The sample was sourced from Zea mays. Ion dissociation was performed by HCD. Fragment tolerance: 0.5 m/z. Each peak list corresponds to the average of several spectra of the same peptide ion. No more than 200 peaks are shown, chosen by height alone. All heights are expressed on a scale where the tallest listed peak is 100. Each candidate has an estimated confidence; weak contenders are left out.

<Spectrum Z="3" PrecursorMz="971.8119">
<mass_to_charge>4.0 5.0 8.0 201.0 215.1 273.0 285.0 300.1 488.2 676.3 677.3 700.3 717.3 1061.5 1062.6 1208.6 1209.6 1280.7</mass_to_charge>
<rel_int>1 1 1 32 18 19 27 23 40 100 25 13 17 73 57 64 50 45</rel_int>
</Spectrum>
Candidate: VSQSLSDLADSSSDLQAFSQ[Deamidated]GLSTLLDK, tentative
Peaks accounted for:
488.2  y(4)+
676.3  y(6)+
1062.6  y(10)+
1209.6  y(11)+
1280.7  y(12)+
717.3  b(7)+
700.3  b(7)-NH3+
677.3  y(6)+ 13C